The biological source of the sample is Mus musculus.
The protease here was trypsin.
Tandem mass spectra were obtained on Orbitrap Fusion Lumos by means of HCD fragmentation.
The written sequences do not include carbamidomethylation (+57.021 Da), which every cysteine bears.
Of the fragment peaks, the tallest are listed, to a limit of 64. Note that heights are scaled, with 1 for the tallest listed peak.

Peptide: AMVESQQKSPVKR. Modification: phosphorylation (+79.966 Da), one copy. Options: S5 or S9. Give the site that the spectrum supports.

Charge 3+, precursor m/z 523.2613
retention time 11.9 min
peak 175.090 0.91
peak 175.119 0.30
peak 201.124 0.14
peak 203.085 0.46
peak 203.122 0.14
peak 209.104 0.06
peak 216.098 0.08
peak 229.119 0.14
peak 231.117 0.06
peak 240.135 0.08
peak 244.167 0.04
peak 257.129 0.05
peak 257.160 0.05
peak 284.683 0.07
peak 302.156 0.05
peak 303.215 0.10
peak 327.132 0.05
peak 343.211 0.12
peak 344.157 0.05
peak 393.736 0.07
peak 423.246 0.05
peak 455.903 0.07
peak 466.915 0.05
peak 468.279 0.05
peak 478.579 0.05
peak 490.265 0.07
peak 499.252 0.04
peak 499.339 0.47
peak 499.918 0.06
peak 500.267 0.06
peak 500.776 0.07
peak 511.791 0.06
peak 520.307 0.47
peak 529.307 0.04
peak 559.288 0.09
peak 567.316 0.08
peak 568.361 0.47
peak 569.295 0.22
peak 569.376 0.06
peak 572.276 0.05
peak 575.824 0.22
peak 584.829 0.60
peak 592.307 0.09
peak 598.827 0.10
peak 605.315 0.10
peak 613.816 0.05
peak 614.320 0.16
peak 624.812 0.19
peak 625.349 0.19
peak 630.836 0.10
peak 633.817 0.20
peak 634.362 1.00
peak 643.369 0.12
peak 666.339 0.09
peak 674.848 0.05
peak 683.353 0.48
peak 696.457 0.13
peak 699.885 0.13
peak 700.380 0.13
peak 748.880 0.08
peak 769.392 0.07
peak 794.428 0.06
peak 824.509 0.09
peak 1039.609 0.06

The signal assigned to y5 at 666.339 and y6 at 794.428 is compatible with S9 and not with S5. AMVESQQKS[Phospho]PVKR, modified at S9.

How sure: almost certain, 99%
Ion assignments:
| m/z | ion |
|---|---|
| 175.090 | a2 |
| 175.119 | y1 |
| 201.124 | internal VE-CO |
| 203.085 | b2 |
| 203.122 | internal MV-CO |
| 216.098 | internal SQ |
| 229.119 | internal VE |
| 231.117 | internal MV |
| 284.683 | y5-H3PO4 2+ |
| 302.156 | b3 |
| 303.215 | y2 |
| 344.157 | internal SQQ |
| 455.903 | y11 3+ |
| 499.339 | y4 |
| 520.307 | y9-H3PO4 2+ |
| 568.361 | y5-H3PO4 |
| 569.295 | y9 2+ |
| 584.829 | y10-H3PO4 2+ |
| 624.812 | y10-H2O 2+ |
| 633.817 | y10 2+ |
| 634.362 | y11-H3PO4 2+ |
| 666.339 | y5 |
| 674.848 | y11-NH3 2+ |
| 683.353 | y11 2+ |
| 696.457 | y6-H3PO4 |
| 699.885 | y12-H3PO4 2+ |
| 748.880 | y12 2+ |
| 794.428 | y6 |
| 824.509 | y7-H3PO4 |
| 1039.609 | y9-H3PO4 |